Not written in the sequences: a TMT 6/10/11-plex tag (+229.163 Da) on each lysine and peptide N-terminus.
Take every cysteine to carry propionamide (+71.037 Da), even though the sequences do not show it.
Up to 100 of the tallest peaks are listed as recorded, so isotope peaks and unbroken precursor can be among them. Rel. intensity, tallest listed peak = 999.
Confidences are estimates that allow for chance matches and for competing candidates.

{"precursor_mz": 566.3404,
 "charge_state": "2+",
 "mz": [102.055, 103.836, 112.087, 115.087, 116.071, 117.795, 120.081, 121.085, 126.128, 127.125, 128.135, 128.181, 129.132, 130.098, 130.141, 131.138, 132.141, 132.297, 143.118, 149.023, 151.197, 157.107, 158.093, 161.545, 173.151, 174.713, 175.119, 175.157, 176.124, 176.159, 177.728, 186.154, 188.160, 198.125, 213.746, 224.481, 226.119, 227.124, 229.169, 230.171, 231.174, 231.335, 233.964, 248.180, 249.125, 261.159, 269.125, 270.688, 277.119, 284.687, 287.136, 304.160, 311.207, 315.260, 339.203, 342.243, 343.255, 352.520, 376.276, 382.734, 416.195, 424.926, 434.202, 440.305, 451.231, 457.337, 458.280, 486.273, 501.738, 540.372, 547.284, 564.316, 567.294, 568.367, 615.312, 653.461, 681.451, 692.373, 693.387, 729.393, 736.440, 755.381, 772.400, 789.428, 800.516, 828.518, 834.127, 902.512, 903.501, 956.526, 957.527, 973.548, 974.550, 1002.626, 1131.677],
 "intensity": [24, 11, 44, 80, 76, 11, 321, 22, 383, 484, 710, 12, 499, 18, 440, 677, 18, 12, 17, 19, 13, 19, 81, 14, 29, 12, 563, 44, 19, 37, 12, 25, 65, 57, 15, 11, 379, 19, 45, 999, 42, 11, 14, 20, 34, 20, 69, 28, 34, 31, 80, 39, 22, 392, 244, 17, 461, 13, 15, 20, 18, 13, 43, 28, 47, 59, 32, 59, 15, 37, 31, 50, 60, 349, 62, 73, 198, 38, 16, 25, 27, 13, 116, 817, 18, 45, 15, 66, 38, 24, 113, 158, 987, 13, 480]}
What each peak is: E immonium (102.055), R-NH3 immonium (112.087), F immonium (120.081), F immonium isotope (121.085), reporter (126.128), reporter (127.125), reporter (128.135), reporter (129.132), reporter (130.141), reporter (131.138), reporter isotope (132.141), y1-H2O (157.107), y1-NH3 (158.093), y1 (175.119), y1 isotope (176.124), PQ-CO internal (198.125), PQ internal (226.119), PQ internal isotope (227.124), tag ion (230.171), tag ion isotope (231.174), FE-CO internal (249.125), LF internal (261.159), FE internal (277.119), y2-NH3 (287.136), y2 (304.160), a1 (315.260), PQL internal (339.203), b1 (343.255), y3-NH3 (434.202), b2 (440.305), y3 (451.231), PQLF internal (486.273), a3 (540.372), y4-NH3 (547.284), y4 (564.316), b3 (568.367), PQLFE internal (615.312), a4 (653.461), b4 (681.451), y5 (692.373), y6-NH3 (772.400), y6 (789.428), b5 (828.518), precursor (1131.677)
Plausible peptides: {"LPQLFER": "high"}
PTMs: only the fixed ones
Monoisotopic mass: 1130.6651 Da
Mass error: +1.0 ppm
Backbone bonds with an ion: 6 of 6
Source protein: Adenylate cyclase type 9 (Adcy9, P51830)

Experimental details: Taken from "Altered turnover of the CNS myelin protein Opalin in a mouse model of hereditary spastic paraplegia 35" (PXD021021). Source organism: Mus musculus. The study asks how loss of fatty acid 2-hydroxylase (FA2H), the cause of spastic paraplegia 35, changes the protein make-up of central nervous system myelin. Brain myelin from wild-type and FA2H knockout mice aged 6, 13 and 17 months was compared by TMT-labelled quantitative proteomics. Recorded for this sample: material: brain myelin; mixed conditions: wild type and FA2H knockout at 6, 13 and 17 months. Enzymatic digestion was performed using trypsin. The measurements were made on LTQ Orbitrap Velos. Fragments with a clear isotope pattern were recalculated as singly charged ions.